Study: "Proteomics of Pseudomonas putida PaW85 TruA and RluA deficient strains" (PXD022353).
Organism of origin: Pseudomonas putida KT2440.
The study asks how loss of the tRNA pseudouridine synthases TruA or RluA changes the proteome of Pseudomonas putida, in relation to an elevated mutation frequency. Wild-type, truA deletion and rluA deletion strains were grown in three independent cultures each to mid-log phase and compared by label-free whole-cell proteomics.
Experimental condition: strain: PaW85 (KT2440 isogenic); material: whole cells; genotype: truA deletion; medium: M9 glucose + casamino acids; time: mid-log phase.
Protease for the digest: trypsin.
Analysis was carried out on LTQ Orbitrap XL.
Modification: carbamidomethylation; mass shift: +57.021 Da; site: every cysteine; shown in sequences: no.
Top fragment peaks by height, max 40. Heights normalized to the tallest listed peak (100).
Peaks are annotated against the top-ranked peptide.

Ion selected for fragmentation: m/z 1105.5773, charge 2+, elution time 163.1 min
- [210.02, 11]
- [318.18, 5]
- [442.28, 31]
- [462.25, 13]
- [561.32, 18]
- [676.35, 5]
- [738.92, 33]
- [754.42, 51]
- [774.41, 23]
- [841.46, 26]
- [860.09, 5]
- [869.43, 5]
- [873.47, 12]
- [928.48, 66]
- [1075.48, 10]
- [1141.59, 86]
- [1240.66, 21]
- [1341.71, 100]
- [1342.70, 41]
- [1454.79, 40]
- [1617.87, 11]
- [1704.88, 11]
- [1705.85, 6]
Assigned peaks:
- 442.28: y4
- 754.42: y7
- 841.46: y8
- 928.48: y9
- 1141.59: y11
- 1240.66: y12
- 1341.71: y13
- 1454.79: y14
- 1617.87: y15
- 1704.88: y16
- 869.43: b8
Hits:
1. VYTAASYITVNVSSPNTPGLR (confident)
Elemental formula: C98H156N26O32
Share of listed intensity explained: 71%
Precursor neutral mass: 2209.140 Da
Stretches of unproven order: V1-A5, N11-V12, P15-T17, P18-R21